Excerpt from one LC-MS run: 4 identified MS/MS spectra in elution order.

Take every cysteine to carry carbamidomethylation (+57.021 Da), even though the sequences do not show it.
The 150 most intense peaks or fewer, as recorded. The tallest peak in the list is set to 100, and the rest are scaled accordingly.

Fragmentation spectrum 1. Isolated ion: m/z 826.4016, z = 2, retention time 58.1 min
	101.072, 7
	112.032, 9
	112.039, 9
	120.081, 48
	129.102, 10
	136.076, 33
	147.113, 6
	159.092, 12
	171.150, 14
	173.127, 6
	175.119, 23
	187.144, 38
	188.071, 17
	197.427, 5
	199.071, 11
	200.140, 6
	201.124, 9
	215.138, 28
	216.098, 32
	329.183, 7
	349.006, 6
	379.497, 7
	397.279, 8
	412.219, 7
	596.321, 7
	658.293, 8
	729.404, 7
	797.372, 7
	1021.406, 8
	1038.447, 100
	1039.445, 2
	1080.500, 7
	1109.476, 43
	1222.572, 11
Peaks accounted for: 101.072 imm. Q, 120.081 imm. F, 173.127 int(LS-CO), 175.119 y1, 187.144 a2, 201.124 int(LS), 215.138 b2, 216.098 int(SQ), 329.183 int(LSQ), 412.219 b4-H2O, 1021.406 y8-NH3, 1038.447 y8, 1039.445 y8 iso1, 1109.476 y9, 1222.572 y10
Top candidate: TLSQLAPFMQNMDR (fairly high)
Monoisotopic mass: 1650.7858 Da; Protein match: Oligoendopeptidase F (TPE_0617, S5ZYI4); Location: 170-183; Measured neutral mass: 1650.789 Da

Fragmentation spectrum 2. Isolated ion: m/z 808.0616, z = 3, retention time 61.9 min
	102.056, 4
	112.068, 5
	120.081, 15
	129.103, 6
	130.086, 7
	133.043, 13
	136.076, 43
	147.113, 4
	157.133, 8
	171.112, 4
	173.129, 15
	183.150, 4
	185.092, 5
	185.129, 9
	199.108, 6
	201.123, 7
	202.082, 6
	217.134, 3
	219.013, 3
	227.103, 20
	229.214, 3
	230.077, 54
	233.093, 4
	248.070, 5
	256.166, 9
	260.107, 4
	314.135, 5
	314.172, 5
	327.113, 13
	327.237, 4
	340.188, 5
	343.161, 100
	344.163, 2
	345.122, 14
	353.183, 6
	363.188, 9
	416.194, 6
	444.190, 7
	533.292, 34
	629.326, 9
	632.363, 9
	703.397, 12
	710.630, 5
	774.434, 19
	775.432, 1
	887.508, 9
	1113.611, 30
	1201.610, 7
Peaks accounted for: 102.056 imm. E, 129.103 y1-H2O, 130.086 y1-NH3, 133.043 imm. C(cam), 136.076 imm. Y, 147.113 y1, 157.133 int(IA-CO), 171.112 int(AV), 173.129 int(LS-CO), 185.092 int(PS), 185.129 int(IA), 199.108 int(PE-CO), 201.123 int(LS), 202.082 a2, 227.103 int(PE), 230.077 b2, 248.070 int(SC), 256.166 int(IAA), 260.107 int(CV), 314.135 int(SPE), 314.172 int(EIA), 327.113 int(PSC-H2O), 340.188 int(PEI), 343.161 b3, 344.163 b3 iso1, 345.122 int(PSC), 363.188 y3, 444.190 int(PSCV), 533.292 y5, 632.363 y6, 703.397 y7, 774.434 y8, 775.432 y8 iso1, 1113.611 y11
Top candidate: NDIIPSCVYCSPEIAAVGLSEK (fairly high)
Monoisotopic mass: 2421.1556 Da; Protein match: Dihydrolipoyl dehydrogenase (lpdA, S5ZZX2); Location: 328-349; Measured neutral mass: 2421.163 Da

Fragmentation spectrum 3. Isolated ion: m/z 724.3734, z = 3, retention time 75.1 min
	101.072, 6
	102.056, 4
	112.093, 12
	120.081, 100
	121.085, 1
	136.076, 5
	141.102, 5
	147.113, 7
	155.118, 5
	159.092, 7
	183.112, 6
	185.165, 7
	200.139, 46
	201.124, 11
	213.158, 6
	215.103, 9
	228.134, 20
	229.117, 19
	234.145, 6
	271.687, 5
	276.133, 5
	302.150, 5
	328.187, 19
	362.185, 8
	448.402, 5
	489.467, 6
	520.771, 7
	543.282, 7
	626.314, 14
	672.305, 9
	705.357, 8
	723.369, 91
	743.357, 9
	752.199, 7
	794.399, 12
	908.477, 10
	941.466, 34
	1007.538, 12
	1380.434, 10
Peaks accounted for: 101.072 imm. Q, 102.056 imm. E, 120.081 imm. F, 121.085 imm. F iso1, 147.113 y1, 159.092 y3-H2O++, 185.165 int(LV-CO), 200.139 a2, 201.124 int(VE-CO), 213.158 int(LV), 215.103 int(DV), 228.134 b2, 229.117 int(VE), 234.145 y2, 276.133 int(FQ), 302.150 int(PGF), 362.185 y7++, 520.771 y10++, 543.282 b5, 626.314 y6, 705.357 y7-H2O, 743.357 b7, 794.399 y8, 941.466 y9
Top candidate: NLTDVEAFQLVFAPGFSTSK (high)
Monoisotopic mass: 2170.0946 Da; Protein match: Chemotaxis protein CheA (cheA, S5ZLZ8); Location: 590-609; Measured neutral mass: 2170.098 Da

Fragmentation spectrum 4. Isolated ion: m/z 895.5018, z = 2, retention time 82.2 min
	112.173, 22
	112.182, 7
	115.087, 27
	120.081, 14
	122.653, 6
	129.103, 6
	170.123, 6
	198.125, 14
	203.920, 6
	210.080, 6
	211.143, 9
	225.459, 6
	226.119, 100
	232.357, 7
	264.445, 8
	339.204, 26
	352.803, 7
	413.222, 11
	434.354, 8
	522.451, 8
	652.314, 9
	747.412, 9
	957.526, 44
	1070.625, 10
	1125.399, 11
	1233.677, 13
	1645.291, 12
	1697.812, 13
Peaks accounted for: 120.081 imm. F, 129.103 y1-H2O, 339.204 int(PQI), 413.222 int(PLMA), 747.412 y7, 957.526 y9, 1070.625 y10, 1233.677 y11
Top candidate: AFPQIYLPLMAVLDAK (fairly high)
Monoisotopic mass: 1788.9848 Da; Protein match: Alpha-2-macroglobulin domain-containing protein (TPE_2584, S6A540); Location: 1417-1432; Measured neutral mass: 1788.989 Da

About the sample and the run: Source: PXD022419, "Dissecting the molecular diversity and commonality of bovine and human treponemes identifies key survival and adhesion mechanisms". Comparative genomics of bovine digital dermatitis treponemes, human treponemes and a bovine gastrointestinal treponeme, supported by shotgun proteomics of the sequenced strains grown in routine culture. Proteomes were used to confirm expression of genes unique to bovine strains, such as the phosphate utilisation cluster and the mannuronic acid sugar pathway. Experimental condition: organism: Treponema pedis; material: cell pellet. Proteins were digested with trypsin. Instrument of acquisition: Q Exactive.